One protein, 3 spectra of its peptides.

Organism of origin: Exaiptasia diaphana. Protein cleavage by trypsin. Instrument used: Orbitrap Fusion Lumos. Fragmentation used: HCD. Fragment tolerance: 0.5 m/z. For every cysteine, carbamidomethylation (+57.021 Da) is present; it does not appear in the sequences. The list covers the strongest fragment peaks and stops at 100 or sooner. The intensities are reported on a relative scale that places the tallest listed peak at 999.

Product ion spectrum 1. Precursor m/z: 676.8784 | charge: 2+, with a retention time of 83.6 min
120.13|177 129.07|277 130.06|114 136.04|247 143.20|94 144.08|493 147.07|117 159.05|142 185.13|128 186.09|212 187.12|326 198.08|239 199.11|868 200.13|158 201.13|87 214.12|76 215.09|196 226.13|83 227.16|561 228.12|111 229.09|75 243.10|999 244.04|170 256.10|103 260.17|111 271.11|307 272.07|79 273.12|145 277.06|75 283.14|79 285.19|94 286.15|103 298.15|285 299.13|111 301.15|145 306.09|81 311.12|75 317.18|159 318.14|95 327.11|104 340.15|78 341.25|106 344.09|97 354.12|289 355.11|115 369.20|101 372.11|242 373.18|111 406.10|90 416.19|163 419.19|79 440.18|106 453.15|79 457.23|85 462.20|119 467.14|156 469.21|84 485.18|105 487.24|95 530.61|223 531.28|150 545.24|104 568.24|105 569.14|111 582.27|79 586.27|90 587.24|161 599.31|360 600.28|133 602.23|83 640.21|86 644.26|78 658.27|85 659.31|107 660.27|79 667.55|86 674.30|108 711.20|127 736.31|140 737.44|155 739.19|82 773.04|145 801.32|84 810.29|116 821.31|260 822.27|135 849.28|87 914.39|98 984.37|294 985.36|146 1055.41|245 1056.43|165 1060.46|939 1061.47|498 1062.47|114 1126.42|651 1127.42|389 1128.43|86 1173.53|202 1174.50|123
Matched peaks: immonium Y 136.04 | a2 199.11 | b2 227.16 | y2-NH3 243.10 | y2 260.17 | b3 298.15 | y3 317.18 | b4 369.20 | y4 416.19 | y5 545.24 | y6 674.30 | y7 821.31 | y7 isotope 822.27 | y8 984.37 | y8 isotope 985.36 | y9 1055.41 | y9 isotope 1056.43 | y10 1126.42 | y10 isotope 1127.42
Best hit: LLAAYFEEVGKL
Estimated confidence: firm

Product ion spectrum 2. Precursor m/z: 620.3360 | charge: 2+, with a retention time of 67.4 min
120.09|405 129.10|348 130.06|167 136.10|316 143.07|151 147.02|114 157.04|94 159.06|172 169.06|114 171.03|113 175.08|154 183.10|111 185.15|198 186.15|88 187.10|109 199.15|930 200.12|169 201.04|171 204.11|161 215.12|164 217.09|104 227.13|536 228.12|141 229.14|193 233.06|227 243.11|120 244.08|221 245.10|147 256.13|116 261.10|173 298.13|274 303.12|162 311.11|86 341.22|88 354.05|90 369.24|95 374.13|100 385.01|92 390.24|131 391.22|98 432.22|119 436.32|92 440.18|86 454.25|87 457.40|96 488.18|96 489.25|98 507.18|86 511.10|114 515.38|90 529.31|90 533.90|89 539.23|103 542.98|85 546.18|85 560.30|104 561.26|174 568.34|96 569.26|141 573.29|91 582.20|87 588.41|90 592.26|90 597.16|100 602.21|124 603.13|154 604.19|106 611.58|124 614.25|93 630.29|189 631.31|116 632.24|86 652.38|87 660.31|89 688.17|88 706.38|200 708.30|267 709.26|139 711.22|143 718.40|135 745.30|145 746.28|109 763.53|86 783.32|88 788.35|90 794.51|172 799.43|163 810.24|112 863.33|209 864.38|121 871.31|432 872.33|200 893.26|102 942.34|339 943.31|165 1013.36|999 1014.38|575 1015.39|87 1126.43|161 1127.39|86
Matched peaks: immonium F 120.09 | y1-H2O 129.10 | immonium Y 136.10 | y1 147.02 | a2 199.15 | y2 204.11 | b2 227.13 | b3 298.13 | y3 303.12 | a4 341.22 | b4 369.24 | y4 432.22 | y7++ 436.32 | y9++ 507.18 | y5 561.26 | y6 708.30 | y6 isotope 709.26 | y7 871.31 | y7 isotope 872.33 | y8 942.34 | y8 isotope 943.31 | y9 1013.36 | y9 isotope 1014.38 | y10 1126.43 | y10 isotope 1127.39
Best hit: LLAAYFEEVGK
Estimated confidence: firm

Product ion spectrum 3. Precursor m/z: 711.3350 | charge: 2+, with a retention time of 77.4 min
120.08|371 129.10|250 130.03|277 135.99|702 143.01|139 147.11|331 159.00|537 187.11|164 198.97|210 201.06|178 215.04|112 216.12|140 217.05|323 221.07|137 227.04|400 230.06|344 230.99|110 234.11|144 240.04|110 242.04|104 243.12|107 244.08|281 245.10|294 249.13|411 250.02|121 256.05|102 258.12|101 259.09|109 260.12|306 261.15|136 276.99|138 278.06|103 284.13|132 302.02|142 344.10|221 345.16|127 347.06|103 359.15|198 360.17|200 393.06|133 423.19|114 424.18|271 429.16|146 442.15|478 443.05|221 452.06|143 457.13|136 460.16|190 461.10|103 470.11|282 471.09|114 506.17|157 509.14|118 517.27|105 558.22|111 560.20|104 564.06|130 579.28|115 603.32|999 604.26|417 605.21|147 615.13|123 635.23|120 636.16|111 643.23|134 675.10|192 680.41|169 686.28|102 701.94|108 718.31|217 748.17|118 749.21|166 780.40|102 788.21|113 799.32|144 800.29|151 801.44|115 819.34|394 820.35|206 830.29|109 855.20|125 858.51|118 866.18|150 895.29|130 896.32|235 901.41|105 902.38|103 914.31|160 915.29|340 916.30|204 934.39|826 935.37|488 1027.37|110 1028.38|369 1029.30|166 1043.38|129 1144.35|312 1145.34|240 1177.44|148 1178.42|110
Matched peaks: immonium F 120.08 | y1-H2O 129.10 | y1-NH3 130.03 | y1 147.11 | immonium W 159.00 | a2 217.05 | b2-H2O 227.04 | y2-NH3 243.12 | b2 245.10 | y2 260.12 | b3-H2O 284.13 | b3 302.02 | y3 359.15 | a4 460.16 | b4-H2O 470.11 | b4-H2O isotope 471.09 | y4 506.17 | y5 or b5 603.32 | b6-H2O 686.28 | y6 718.31 | y7 819.34 | y7 isotope 820.35 | y8 934.39 | y8 isotope 935.37 | b10-H2O 1144.35 | b10-H2O isotope 1145.34 | y10 1177.44 | y10 isotope 1178.42
Best hit: EDGWDTDPFVLK
Estimated confidence: firm

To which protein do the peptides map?
Peptidase M20 dimerisation domain-containing protein (A0A913XXN4).

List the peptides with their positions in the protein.
EDGWDTDPFVLK (110-121), LLAAYFEEVGK (413-423), LLAAYFEEVGKL (413-424).

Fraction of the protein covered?
The peptides include 24 of the 424 residues of the protein (6%).